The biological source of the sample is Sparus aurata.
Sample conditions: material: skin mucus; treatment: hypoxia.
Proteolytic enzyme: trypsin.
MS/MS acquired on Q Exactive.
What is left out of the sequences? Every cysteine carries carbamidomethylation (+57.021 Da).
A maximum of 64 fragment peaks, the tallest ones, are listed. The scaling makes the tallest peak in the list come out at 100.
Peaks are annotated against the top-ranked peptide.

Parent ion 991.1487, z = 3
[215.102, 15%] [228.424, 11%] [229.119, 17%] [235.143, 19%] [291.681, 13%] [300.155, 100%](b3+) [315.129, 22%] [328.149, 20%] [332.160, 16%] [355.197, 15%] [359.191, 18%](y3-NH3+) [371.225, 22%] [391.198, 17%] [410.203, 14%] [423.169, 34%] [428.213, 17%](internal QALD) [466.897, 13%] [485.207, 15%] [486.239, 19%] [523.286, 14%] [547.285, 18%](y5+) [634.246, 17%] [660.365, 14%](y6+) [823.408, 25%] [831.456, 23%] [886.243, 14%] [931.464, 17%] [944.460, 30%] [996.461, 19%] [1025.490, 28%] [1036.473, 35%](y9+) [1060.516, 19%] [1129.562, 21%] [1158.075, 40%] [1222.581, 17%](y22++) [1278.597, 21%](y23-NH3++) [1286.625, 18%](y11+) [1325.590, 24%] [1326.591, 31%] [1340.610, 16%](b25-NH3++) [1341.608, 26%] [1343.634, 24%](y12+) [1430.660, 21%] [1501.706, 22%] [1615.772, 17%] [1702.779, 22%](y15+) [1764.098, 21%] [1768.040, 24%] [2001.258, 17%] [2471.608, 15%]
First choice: ALDVESDNLQALDMLGHICSELGNTQK
Match confidence: 0.90
Other contenders: -
Chemical formula: C123H203N35O46S2 | Monoisotopic mass: 2970.4063 Da | Share of listed intensity explained: 29% | Bonds covered: 8 of 26 | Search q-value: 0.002 | Protein match: Si:dkey-12j5.1 (si:dkey-12j5.1, A0A671TP69) | Position in protein: 79-105 | Organism: Sparus aurata | Neutral mass: 2970.424 Da